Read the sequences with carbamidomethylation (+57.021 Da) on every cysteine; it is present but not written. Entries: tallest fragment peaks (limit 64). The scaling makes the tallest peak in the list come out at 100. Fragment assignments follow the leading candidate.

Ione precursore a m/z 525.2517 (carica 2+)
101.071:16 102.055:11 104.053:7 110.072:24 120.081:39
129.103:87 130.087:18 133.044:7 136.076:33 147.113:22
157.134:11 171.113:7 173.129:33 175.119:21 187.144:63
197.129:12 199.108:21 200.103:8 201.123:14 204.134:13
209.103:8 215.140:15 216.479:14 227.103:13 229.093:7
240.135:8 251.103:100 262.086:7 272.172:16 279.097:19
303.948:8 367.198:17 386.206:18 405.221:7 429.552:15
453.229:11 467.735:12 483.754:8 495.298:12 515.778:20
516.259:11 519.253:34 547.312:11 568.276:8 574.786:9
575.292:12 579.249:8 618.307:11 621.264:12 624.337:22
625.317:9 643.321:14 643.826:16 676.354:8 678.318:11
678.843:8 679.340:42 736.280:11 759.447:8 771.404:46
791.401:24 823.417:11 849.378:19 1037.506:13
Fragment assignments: 102.06 (Imm-E); 120.08 (Imm-F); 129.10 (y_1-H2O); 130.09 (y_1-NH3); 136.08 (Imm-Y); 147.11 (y_1); 204.13 (y_2); 251.10 (a_2); 279.10 (b_2); 367.20 (y_3); 386.21 (y_6²⁺); 467.74 (y_7²⁺); 495.30 (y_4); 568.28 (int(YFEK)); 624.34 (y_5); 771.40 (y_6)
First choice: DYFEKYGK
ID confidence: secure, 99%
Chemical formula: C50H68N10O15
Precursor mass error: +2.2 ppm
Cleavages seen: 7 of 7
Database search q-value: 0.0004

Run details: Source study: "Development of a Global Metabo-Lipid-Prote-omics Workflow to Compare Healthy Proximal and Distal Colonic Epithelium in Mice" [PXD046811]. Derived from Mus musculus. Experimental condition: genotype: wild type; health: healthy. Protein digestion was performed with trypsin. The spectra come from Q Exactive HF-X, and fragmentation was by HCD.